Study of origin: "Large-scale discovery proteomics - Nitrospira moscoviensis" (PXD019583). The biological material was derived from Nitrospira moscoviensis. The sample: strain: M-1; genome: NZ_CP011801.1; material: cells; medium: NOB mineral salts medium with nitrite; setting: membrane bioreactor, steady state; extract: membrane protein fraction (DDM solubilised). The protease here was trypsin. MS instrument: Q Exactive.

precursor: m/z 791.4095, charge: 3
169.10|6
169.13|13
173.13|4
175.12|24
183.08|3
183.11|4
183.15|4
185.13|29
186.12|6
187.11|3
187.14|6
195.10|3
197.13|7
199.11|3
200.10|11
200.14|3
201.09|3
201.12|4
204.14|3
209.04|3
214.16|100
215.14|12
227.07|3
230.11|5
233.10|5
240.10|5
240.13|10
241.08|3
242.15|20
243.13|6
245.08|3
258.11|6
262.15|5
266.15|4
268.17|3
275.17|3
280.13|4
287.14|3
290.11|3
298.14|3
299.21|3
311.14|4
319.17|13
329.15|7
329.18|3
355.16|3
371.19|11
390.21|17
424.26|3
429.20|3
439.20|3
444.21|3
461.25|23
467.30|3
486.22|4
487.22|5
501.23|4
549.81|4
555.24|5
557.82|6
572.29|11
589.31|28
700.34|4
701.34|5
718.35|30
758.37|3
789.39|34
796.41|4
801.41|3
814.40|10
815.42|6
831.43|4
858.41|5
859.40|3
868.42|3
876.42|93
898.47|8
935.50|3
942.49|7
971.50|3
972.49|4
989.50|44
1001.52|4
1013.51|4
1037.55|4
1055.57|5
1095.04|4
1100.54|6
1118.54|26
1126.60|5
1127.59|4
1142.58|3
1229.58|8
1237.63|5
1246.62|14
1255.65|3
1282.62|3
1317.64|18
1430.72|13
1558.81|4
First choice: [Carbamidomethyl]-ALEDEKAKLAQELSAEQAAGSR - 70%; alternatively other - 30%
Peak annotations: y1 (175.12) | y2 (262.15) | y3 (319.17) | y4 (390.21) | y5 (461.25) | y6 (589.31) | y7 (718.35) | y8 (789.39) | y9 (876.42) | y10 (989.50) | y11 (1118.54) | y12 (1246.62) | y13 (1317.64) | y14 (1430.72) | y15 (1558.81) | y16++ (815.42) | y19++ (1001.52) | b2 (242.15) | b3 (371.19) | b4 (486.22) | b7 (814.40) | b8 (942.49) | b9 (1055.57) | b10 (1126.60) | y5-NH3 (444.21) | y7-H2O (700.34) | y9-H2O (858.41) | y9-NH3 (859.40) | y10-H2O (971.50) | y10-NH3 (972.49) | y11-H2O (1100.54) | y12-NH3 (1229.58) | y18-NH3++ (935.50) | b9-H2O (1037.55) | b11-NH3 (1237.63) | a2 (214.16) | internal LS-CO (173.13) | internal AE-H2O (183.08) | internal LS-H2O (183.11) | internal LA (185.13) | internal AQ (200.10) | internal KA (200.14) | internal AE (201.09) | internal LS (201.12) | internal LE-CO (215.14) | internal ED-H2O (227.07) | internal QE-CO (230.11) | internal QE-H2O (240.10) | internal LE (243.13) | internal ED (245.08) | internal QE (258.11) | internal AAGS (287.14) | internal AQE-H2O (311.14) | internal AQE (329.15) | internal EKA (329.18)